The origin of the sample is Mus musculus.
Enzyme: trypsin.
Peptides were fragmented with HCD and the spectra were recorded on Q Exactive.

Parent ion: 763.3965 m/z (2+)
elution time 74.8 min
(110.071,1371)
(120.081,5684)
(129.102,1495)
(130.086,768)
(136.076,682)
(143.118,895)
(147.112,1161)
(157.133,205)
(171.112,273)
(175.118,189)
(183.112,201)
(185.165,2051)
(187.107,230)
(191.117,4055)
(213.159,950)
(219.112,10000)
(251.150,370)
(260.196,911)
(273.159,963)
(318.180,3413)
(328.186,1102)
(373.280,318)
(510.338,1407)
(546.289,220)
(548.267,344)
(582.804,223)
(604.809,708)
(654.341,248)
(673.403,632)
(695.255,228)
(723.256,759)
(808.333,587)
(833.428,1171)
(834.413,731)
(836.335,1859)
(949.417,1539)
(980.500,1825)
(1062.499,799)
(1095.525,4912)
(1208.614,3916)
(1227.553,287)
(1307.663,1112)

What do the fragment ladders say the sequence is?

The precursor m/z of 763.3965 at charge 2+ translates to a neutral mass of 1524.778 Da.

We read the y series from the C-terminus, starting from water plus a proton (19.018):
y1 147.112: +128.094 = K
y2 260.196: +113.084 = L/I
y3 373.280: +113.084 = L/I
y4 510.338: +137.058 = H
y5 673.403: +163.065 = Y
y6 833.428: +160.025 = C(+57.02)
y7 980.500: +147.072 = F
y8 1095.525: +115.025 = D
y9 1208.614: +113.089 = L/I
MH+ exceeds the last y ion by 317.17, corresponding to an unresolved gap

Stepping through the b ions from the N-terminus, beginning from a proton (1.007):
b2 219.112: +218.105 = a gap consistent with A + F
b3 318.180: +99.068 = V
b5 546.289: +228.109 = a gap consistent with D + L/I, or E + V, or M + P

Sequence with mass gaps: [gap 218.105]VLDFC[+57.0215]YHLLK. L = Leu or Ile.

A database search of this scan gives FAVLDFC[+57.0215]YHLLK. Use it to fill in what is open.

Gap 218.105 -> FA (218.106)
The whole peptide comes to 1524.780 Da, against 1524.778 measured.

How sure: near certain, 99%
Fragment ions: 219.112 [b2+], 120.081 [F immonium], 1095.525 [y8+], 191.117 [a2+], 1208.614 [y9+], 318.180 [b3+], 185.165 [internal VL-CO], 980.500 [y7+], 129.102 [y1-H2O+], 510.338 [y4+], 110.071 [H immonium], 833.428 [y6+], 147.112 [y1+], 328.186 [internal VLD], 213.159 [internal VL], 260.196 [y2+], 143.118 [internal AV-CO], 130.086 [y1-NH3+], 604.809 [y9++], 136.076 [Y immonium], 673.403 [y5+], 251.150 [internal HL], 548.267 [y8++], 373.280 [y3+], 171.112 [internal AV], 654.341 [y10++], 546.289 [b5+]